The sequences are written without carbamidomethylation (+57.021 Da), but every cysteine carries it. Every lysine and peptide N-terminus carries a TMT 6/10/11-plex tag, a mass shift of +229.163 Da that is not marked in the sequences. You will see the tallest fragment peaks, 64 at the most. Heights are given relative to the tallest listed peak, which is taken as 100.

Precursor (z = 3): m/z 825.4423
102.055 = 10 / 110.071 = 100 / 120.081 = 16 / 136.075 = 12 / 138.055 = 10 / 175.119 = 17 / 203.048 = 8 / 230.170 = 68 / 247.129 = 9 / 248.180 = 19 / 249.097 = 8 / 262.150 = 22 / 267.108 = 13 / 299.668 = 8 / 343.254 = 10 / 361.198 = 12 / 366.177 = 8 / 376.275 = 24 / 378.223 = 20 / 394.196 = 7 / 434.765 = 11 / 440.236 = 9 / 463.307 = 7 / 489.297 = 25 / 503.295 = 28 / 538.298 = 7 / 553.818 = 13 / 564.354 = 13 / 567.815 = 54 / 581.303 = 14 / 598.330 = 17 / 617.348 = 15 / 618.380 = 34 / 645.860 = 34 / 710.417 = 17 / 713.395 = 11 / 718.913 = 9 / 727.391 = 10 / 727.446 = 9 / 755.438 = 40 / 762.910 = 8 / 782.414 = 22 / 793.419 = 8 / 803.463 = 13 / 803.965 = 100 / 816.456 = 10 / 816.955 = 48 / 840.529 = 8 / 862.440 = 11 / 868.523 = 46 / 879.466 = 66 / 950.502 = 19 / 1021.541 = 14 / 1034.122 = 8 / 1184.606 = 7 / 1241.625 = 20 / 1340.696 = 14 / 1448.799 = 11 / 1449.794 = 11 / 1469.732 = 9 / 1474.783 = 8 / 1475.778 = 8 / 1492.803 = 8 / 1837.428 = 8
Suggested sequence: LFQHLHEVGYAAPPSPPQTR - near certain, 99%
Mods: only the fixed ones
Calculated monoisotopic mass: 2473.3069 Da
Error: -0.7 ppm
Share of listed intensity explained: 64%
Bond coverage: 14 of 19
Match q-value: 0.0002
Organism: Mus musculus
Measured neutral mass: 2473.305 Da
Fragment matches:
  175.119 y1+
  598.330 y5+
  299.668 y5++
  782.414 y7+
  879.466 y8+
  440.236 y8++
  950.502 y9+
  1021.541 y10+
  1184.606 y11+
  1241.625 y12+
  1340.696 y13+
  1469.732 y14+
  343.254 b1+
  618.380 b3+
  755.438 b4+
  378.223 b4++
  868.523 b5+
  434.765 b5++
  503.295 b6++
  567.815 b7++
  617.348 b8++
  645.860 b9++
  727.391 b10++
  762.910 b11++
  581.303 y5-NH3+
  862.440 y8-NH3+
  727.446 a4+
  840.529 a5+
  249.097 internal-HE-H2O
  267.108 internal-HE
  366.177 internal-HEV
  102.055 Imm-E
  110.071 Imm-H
  120.081 Imm-F
  136.075 Imm-Y
  230.170 whole tag

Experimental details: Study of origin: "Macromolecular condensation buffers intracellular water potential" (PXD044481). Material from Mus musculus was analysed. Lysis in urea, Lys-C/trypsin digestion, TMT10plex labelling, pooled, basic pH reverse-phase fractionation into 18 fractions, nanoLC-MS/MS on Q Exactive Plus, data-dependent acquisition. Conditions of this sample: material: primary lung fibroblasts; tmt channels: control, hypoosmotic, hyperosmotic, low temperature, high temperature (duplicates) mixed in one run. Proteins were proteolysed with trypsin. Fragmentation used: HCD.